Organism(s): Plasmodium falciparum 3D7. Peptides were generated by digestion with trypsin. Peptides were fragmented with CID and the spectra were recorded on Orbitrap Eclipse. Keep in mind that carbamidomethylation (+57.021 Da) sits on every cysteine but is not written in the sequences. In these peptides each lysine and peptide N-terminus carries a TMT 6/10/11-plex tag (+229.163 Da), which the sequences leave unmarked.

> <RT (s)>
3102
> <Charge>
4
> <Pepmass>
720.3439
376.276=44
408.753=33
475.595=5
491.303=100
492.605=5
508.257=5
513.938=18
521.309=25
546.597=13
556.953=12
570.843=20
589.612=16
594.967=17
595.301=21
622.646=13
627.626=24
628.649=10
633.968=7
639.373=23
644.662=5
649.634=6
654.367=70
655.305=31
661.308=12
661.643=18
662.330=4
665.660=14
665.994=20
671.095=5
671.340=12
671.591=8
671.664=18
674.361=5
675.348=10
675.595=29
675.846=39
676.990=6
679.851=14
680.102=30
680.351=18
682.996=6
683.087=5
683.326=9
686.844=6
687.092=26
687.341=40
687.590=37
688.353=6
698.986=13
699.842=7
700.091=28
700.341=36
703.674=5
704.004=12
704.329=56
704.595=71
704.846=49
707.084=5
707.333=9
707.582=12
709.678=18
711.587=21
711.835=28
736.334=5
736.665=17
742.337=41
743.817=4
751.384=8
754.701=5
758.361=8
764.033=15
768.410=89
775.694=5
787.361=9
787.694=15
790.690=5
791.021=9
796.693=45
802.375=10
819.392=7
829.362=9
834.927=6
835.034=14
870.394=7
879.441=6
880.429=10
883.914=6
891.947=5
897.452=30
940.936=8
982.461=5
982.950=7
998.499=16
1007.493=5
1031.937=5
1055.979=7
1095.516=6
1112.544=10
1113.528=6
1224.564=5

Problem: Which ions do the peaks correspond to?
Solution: 376.28 is y1, 491.30 is y2, 654.37 is y3, 768.41 is y4, 897.45 is y5, 998.50 is y6, 1112.54 is y7, 870.39 is y12^2, 1031.94 is y15^2, 408.75 is b3^2, 508.26 is b9^3, 819.39 is b10^2, 546.60 is b10^3, 883.91 is b11^2, 589.61 is b11^3, 940.94 is b12^2, 627.63 is b12^3, 661.31 is b13^3, 1055.98 is b14^2, 704.33 is b14^3, 742.34 is b15^3, 796.69 is b16^3, 835.03 is b17^3, 751.38 is y4-NH3, 879.44 is y5-H2O, 880.43 is y5-NH3, 1095.52 is y7-NH3, 1224.56 is y8-NH3, 743.82 is y10-NH3^2, 521.31 is b6-H3PO4^2, 570.84 is b7-H3PO4^2, 639.37 is b8-H3PO4^2, 679.85 is b8-NH3^2, 834.93 is b11-H3PO4^2, 891.95 is b12-H3PO4^2, 982.46 is b13-H2O^2, 982.95 is b13-NH3^2, 661.64 is b13^3 M+1, 680.35 is b8-NH3^2 M+1

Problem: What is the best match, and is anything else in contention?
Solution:
#1 KNDVGS(ph)VHM(ox)DENTENYDK - 99%

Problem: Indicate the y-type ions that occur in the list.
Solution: y1, y2, y3, y4, y5, y6, y7, y12 and y15.